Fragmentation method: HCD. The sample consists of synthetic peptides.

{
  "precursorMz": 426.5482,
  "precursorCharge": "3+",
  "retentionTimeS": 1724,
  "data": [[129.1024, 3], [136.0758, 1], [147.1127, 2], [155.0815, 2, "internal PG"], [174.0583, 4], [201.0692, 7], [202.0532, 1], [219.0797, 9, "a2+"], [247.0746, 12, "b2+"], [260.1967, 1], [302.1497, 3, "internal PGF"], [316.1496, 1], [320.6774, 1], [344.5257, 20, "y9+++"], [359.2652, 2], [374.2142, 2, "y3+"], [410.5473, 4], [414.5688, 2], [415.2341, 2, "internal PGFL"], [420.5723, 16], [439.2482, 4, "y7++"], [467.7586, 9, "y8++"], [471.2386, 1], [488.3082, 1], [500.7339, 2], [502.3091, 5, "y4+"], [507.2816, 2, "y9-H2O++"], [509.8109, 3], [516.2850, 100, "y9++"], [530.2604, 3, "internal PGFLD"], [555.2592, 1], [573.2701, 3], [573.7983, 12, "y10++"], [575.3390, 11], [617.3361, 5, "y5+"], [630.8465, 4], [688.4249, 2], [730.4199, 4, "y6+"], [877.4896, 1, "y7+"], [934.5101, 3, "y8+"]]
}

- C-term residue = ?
  That is arginine (R).

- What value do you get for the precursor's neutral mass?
  1276.623 Da = 3 × (m/z − 1.00728).

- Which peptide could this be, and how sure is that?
  MDPGFLDKQAR, confident, 99%